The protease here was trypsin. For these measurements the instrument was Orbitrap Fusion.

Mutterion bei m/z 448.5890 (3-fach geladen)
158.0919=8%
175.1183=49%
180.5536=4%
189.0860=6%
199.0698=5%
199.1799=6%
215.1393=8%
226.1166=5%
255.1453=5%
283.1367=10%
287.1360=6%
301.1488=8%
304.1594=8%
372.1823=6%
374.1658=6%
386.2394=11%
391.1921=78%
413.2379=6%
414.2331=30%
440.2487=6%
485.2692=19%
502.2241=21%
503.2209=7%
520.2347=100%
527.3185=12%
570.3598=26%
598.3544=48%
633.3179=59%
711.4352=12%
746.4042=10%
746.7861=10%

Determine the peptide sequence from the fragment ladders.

The uncharged mass of the precursor at m/z 448.5890 (3+) is 1342.745 Da.

From the C-terminus, the y series, with water plus one proton (19.018) as its origin:
y1 175.1183: +156.1005 = R
y2 304.1594: +129.0411 = E
y3 391.1921: +87.0327 = S
y4 520.2347: +129.0426 = E
y5 633.3179: +113.0832 = L/I
y6 746.4042: +113.0863 = L/I
Delta (MH+ - last y): 597.35 = a gap, not read here

For the b series, read from the N-terminus and start from a proton (1.007):
b? 301.1488: +300.1415 = a gap that could be H + Y, or N + W
b? 414.2331: +113.0843 = L/I
b? 527.3185: +113.0854 = L/I
b? 598.3544: +71.0359 = A
b? 711.4352: +113.0808 = L/I

Sequence with mass gaps: [300.1415 Da]LLALLESER. L is written for L/I.

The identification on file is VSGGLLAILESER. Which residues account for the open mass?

300.1415 Da is VSGG, whose residues add up to 300.143.
The peptide's calculated mass is 1342.746 Da.

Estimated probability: 0.99
Annotation: y1-NH3 158.0919 | y1 175.1183 | b3-H2O 226.1166 | b4-H2O 283.1367 | y2-NH3 287.1360 | b4 301.1488 | y2 304.1594 | y3-NH3 374.1658 | a5 386.2394 | y3 391.1921 | b5 414.2331 | y4-H2O 502.2241 | y4 520.2347 | b6 527.3185 | a7 570.3598 | b7 598.3544 | y5 633.3179 | b8 711.4352 | y6 746.4042